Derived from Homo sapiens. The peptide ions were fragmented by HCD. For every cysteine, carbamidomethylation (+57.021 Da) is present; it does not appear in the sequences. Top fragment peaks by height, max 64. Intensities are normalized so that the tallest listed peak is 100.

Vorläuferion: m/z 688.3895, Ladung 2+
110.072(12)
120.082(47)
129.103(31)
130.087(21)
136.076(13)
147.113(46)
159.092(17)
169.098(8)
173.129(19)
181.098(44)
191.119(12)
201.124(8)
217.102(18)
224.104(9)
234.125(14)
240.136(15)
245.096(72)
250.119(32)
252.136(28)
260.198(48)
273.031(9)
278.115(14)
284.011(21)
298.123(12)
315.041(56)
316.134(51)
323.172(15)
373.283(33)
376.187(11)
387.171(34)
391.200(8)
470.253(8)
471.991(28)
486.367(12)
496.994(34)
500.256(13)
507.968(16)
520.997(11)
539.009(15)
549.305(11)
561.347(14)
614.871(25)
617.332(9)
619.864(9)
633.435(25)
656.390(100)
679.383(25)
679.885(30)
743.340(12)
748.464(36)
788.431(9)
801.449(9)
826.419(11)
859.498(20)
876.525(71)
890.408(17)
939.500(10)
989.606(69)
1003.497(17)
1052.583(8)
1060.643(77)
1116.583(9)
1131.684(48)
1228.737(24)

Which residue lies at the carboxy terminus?
K (lysine).

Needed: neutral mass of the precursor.
It is 1374.764 Da, since (m/z − 1.00728) × 2 gives that value.

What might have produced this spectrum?
M[Oxidation]PAALQDFLLLK - 99%

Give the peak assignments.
[(656.390, "p-CH4SO²⁺"), (1060.643, "y9"), (245.096, "b2"), (876.525, "y7"), (989.606, "y8"), (316.134, "b3"), (260.198, "y2"), (1131.684, "y10"), (120.082, "immonium F"), (147.113, "y1"), (181.098, "b2-CH4SO"), (748.464, "y6"), (387.171, "b4"), (373.283, "y3"), (129.103, "y1-H2O"), (679.885, "p-H2O²⁺ iso1"), (252.136, "b3-CH4SO"), (633.435, "y5"), (679.383, "p-H2O²⁺"), (614.871, "y11²⁺"), (1228.737, "y11"), (130.087, "y1-NH3"), (859.498, "y7-NH3"), (217.102, "a2"), (890.408, "b8"), (1003.497, "b9"), (240.136, "int(PAA)"), (323.172, "b4-CH4SO"), (500.256, "b5"), (743.340, "b7"), (486.367, "y4"), (298.123, "b3-H2O"), (376.187, "int(DFL)"), (939.500, "b9-CH4SO"), (1116.583, "b10"), (1052.583, "b10-CH4SO"), (169.098, "int(PA)")]

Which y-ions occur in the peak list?
y1, y2, y3, y4, y5, y6, y7, y8, y9, y10 and y11.

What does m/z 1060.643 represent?
That's y9 at m/z 1060.643, in other words the last 9 residues (ALQDFLLLK), charge 1+.